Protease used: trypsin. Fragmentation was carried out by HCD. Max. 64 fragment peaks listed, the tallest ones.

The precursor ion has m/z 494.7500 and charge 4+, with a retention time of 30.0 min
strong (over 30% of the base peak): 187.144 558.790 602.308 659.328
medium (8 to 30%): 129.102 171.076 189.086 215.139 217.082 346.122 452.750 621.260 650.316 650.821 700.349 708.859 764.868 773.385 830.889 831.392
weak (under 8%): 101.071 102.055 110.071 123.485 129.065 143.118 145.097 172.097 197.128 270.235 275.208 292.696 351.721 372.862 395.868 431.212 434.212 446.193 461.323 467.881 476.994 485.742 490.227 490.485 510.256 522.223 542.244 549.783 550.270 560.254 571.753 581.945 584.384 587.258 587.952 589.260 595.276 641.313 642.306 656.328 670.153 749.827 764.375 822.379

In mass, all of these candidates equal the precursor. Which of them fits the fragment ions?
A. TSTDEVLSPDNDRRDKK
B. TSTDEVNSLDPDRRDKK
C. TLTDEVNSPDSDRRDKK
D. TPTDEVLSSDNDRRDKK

C - TLTDEVNSPDSDRRDKK. Matched b and y ion counts: 3 for A, 3 for B, 15 for C and 2 for D.

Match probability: 99%
What each peak is: y2 (275.208) | y5++ (351.721) | y7++ (452.750) | y8++ (510.256) | y9++ (558.790) | y9+++ (372.862) | y10++ (602.308) | y12++ (708.859) | y13++ (773.385) | y14++ (830.889) | y15+++ (587.952) | b2 (215.139) | b4 (431.212) | b5 (560.254) | b6 (659.328) | y1-H2O (129.102) | y9-H2O++ (549.783) | y9-NH3++ (550.270) | y11-H2O++ (650.316) | y11-NH3++ (650.821) | y12-NH3++ (700.349) | y13-H2O++ (764.375) | y13-NH3++ (764.868) | y14-NH3++ (822.379) | b2-H2O (197.128) | b5-H2O (542.244) | b6-H2O (641.313) | a2 (187.144) | precursor-NH3++++ (490.485) | internal-TD-CO (189.086) | internal-TD (217.082) | internal-TDE (346.122) | E immonium (102.055) | y14++ M+1 (831.392)